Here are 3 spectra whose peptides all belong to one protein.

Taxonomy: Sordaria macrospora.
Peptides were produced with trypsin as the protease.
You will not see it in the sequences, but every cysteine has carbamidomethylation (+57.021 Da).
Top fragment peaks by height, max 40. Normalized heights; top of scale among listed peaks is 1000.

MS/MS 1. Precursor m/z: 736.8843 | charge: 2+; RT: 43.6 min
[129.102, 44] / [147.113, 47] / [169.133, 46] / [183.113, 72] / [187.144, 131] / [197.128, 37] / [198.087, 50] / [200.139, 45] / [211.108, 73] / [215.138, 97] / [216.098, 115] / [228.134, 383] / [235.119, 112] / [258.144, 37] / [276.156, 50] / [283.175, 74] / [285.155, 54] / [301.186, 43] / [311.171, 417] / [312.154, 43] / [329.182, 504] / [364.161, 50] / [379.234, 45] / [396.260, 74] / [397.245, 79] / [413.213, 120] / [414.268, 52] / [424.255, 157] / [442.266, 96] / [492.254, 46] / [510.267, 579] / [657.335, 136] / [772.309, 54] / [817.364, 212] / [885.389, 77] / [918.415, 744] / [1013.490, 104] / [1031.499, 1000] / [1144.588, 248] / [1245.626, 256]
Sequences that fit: {"INTILTCFPHEK": "99%"}
Peak assignments: 147.113 y1, 276.156 y2, 413.213 y3, 510.267 y4, 657.335 y5, 817.364 y6, 918.415 y7, 1031.499 y8, 1144.588 y9, 1245.626 y10, 228.134 b2, 329.182 b3, 442.266 b4, 129.102 y1-H2O, 258.144 y2-H2O, 492.254 y4-H2O, 1013.490 y8-H2O, 211.108 b2-NH3, 311.171 b3-H2O, 312.154 b3-NH3, 424.255 b4-H2O, 200.139 a2, 301.186 a3, 414.268 a4, 187.144 internal TI-CO, 197.128 internal TI-H2O, 198.087 internal NT-H2O, 215.138 internal TI, 216.098 internal NT, 235.119 internal PH, 364.161 internal PHE

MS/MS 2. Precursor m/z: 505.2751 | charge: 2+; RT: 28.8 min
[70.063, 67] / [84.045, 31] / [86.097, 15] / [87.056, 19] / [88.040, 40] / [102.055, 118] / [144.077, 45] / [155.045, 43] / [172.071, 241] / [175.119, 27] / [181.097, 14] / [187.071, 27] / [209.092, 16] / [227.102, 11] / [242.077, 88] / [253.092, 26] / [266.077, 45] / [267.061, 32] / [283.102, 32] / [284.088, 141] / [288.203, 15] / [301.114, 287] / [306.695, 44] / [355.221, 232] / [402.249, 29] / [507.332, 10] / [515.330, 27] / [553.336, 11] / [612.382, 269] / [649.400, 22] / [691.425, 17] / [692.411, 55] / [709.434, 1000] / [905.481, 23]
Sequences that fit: {"NGEPPLNIR": "99%"}
Peak assignments: 175.119 y1, 288.203 y2, 402.249 y3, 515.330 y4, 612.382 y5, 306.695 y5++, 709.434 y6, 355.221 y6++, 172.071 b2, 301.114 b3, 692.411 y6-NH3, 155.045 b2-NH3, 283.102 b3-H2O, 284.088 b3-NH3, 87.056 a1, 144.077 a2, 187.071 internal GE, 209.092 internal EP-H2O, 227.102 internal EP, 84.045 imm(E-H2O), 86.097 imm(L/I), 102.055 imm(E)

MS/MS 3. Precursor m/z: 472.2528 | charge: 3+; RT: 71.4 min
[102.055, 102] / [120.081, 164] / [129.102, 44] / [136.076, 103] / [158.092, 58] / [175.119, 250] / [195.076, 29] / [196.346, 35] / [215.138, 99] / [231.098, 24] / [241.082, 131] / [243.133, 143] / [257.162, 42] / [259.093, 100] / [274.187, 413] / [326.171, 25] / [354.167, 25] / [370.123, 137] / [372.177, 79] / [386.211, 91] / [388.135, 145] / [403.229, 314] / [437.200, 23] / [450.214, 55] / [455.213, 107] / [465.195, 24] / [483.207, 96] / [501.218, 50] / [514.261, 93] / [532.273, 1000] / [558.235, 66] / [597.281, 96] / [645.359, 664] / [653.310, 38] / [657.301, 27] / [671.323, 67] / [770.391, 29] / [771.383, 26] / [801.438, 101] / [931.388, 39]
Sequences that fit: {"EEEILGVIEEVR": "99%"}
Peak assignments: 175.119 y1, 274.187 y2, 403.229 y3, 532.273 y4, 645.359 y5, 801.438 y7, 259.093 b2, 388.135 b3, 501.218 b4, 671.323 b6, 770.391 b7, 158.092 y1-NH3, 257.162 y2-NH3, 514.261 y4-H2O, 241.082 b2-H2O, 370.123 b3-H2O, 483.207 b4-H2O, 653.310 b6-H2O, 102.055 a1, 231.098 a2, 215.138 internal EI-CO, 243.133 internal EI, 354.167 internal EEI-H2O, 372.177 internal EEI

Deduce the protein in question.
Methyltransferase domain-containing protein (SMACR_09004, A0A8S8ZZT5).

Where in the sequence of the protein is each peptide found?
INTILTCFPHEK (15-26), NGEPPLNIR (234-242), EEEILGVIEEVR (303-314).

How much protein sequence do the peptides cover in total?
They cover 33 of 341 residues (10%).